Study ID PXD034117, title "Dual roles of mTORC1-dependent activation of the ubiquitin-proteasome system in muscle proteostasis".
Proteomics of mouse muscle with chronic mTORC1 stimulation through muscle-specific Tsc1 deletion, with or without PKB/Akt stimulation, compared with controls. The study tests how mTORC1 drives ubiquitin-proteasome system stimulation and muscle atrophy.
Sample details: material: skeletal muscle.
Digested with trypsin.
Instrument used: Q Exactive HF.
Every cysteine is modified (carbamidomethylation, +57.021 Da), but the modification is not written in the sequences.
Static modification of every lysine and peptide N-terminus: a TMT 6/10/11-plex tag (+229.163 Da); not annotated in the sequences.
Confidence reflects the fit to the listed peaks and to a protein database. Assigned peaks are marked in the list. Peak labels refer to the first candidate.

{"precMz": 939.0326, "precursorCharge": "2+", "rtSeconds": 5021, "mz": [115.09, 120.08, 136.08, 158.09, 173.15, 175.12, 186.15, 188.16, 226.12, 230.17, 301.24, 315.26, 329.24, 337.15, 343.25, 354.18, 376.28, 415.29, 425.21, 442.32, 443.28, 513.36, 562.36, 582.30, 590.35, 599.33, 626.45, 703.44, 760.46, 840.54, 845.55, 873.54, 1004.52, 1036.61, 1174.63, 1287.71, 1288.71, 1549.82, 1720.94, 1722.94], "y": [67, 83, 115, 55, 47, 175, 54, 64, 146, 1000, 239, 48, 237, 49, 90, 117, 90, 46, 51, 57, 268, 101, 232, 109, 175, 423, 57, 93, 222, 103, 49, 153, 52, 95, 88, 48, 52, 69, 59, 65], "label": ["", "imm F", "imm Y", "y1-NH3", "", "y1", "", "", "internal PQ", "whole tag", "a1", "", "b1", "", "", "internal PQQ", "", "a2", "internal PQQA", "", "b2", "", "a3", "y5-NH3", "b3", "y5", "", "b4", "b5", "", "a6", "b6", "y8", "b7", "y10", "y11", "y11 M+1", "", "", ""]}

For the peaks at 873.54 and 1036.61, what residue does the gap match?
Here the gap is 163.07, a match for tyrosine (Y) with its residue mass of 163.06.

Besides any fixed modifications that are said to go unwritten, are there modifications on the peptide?
None.

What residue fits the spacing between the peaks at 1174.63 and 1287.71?
Taking the difference yields 113.08, in agreement with leucine or isoleucine (L/I), residue mass 113.08.

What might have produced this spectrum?
VNFLGLYLEPQQAR - 99%

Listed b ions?
b1, b2, b3, b4, b5, b6 and b7.